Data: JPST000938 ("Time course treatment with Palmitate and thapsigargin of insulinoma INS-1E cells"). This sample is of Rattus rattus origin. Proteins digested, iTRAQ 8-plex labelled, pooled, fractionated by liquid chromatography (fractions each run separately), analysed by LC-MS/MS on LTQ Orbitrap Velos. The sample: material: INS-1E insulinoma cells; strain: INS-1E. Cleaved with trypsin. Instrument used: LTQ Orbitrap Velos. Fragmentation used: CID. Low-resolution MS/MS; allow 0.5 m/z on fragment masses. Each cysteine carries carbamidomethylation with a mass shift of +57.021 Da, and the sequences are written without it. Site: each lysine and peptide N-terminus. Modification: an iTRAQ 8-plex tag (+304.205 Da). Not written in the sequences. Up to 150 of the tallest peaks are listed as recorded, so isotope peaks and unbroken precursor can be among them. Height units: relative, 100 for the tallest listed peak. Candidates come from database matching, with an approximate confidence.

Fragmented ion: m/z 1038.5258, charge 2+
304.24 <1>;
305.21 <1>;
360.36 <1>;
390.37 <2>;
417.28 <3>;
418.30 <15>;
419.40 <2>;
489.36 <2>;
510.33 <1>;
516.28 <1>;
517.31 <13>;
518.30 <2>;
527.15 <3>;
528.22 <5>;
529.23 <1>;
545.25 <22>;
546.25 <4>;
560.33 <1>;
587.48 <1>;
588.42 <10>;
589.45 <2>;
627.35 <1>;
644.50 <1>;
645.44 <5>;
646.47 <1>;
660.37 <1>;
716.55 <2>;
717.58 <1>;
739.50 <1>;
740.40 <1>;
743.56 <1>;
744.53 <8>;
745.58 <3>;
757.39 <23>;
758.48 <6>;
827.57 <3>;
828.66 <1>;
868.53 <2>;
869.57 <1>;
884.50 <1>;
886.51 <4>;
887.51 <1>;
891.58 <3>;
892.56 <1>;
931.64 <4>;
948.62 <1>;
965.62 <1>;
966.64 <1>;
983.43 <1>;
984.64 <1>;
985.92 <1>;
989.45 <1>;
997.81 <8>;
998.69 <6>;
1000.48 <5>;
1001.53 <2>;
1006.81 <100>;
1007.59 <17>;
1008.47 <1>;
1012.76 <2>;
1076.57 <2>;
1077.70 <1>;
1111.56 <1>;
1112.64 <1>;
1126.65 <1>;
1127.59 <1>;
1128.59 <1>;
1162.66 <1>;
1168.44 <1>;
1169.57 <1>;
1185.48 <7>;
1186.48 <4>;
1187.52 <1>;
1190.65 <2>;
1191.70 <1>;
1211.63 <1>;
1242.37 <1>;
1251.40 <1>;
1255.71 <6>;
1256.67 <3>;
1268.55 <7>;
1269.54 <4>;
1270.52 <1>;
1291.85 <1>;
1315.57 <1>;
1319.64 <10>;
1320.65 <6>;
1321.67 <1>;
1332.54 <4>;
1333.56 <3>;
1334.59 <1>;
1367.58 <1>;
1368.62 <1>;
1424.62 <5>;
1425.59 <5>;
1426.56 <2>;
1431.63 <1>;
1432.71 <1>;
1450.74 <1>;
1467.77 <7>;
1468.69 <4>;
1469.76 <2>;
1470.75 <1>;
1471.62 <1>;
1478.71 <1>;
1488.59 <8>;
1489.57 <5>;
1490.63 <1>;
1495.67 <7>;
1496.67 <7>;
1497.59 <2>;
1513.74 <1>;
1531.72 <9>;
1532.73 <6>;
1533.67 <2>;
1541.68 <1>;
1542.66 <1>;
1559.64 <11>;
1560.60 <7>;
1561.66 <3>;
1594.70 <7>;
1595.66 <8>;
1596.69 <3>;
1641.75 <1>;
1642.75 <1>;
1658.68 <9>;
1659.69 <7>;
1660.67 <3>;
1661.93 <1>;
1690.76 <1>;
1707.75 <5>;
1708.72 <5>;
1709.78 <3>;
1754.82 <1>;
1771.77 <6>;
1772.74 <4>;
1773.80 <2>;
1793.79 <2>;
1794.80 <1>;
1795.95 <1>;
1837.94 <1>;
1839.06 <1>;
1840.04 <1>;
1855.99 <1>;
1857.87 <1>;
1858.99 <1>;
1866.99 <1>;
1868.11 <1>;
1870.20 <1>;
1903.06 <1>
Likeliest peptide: LVAGVM[+15.9949]GQNEPDQGGQR, probability 99%
Elemental formula: C78[13C]7H142N27[15N]O30S; Mass error: -0.1 ppm; Share of listed intensity explained: 42%; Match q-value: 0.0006; Observed mass: 2075.037 Da; Order taken from the database: G7-Q8, P11-D12, G14-R17
Peak annotations:
417.28 y4
545.25 y5
757.39 y7
886.51 y8
1000.48 y9
1185.48 y11
1332.54 y12
1488.59 y14
1559.64 y15
1658.68 y16
418.30 b1
517.31 b2
588.42 b3
645.44 b4
744.53 b5
891.58 b6
1076.57 b8
1190.65 b9
1319.64 b10
1531.72 b12
527.15 y5-H2O
528.22 y5-NH3
419.40 b1 isotope
518.30 b2 isotope
529.23 y5-NH3 isotope
546.25 y5 isotope
589.45 b3 isotope
646.47 b4 isotope
745.58 b5 isotope
758.48 y7 isotope
887.51 y8 isotope
892.56 b6 isotope
1001.53 y9 isotope
1077.70 b8 isotope
1186.48 y11 isotope
1191.70 b9 isotope
1320.65 b10 isotope
1333.56 y12 isotope
1489.57 y14 isotope
1532.73 b12 isotope
1560.60 y15 isotope